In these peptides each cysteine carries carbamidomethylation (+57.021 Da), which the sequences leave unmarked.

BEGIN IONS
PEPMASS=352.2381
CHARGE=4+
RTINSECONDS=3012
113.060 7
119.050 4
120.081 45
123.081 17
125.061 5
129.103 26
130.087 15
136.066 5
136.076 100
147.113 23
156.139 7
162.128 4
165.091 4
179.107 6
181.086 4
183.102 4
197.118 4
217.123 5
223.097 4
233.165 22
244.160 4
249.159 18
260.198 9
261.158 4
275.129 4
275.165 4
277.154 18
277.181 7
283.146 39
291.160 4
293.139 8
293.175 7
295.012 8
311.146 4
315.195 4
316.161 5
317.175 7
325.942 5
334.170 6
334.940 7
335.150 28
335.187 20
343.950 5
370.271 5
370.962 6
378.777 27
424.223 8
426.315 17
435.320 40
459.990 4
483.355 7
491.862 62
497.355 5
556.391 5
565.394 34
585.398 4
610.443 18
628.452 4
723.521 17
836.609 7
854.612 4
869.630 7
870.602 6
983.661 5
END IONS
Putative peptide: IYFLLVRIKIK (firm)
PTMs: none
Chemical formula: C71H120N16O13
Monoisotopic mass: 1404.9221 Da
Intensity explained: 56%
From protein: Vacuolar protein sorting-associated protein 26B (VPS26B, Q4G0F5)
Residues the ladder does not order: I1-Y2, V6-K9
Peak assignments: F immonium = 120.081, y1-H2O = 129.103, y1-NH3 = 130.087, Y immonium = 136.076, y1 = 147.113, internal FL-CO = 233.165, a2 = 249.159, y2 = 260.198, internal FL = 261.158, b2 = 277.154, y6^2 = 378.777, b3 = 424.223, y7^2 = 435.320, y8^2 = 491.862, internal VRIK = 497.355, y9^2 = 565.394, y7 = 869.630

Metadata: The biological source of the sample is Homo sapiens. Protein digestion was performed with trypsin. The peptide ions were fragmented by HCD.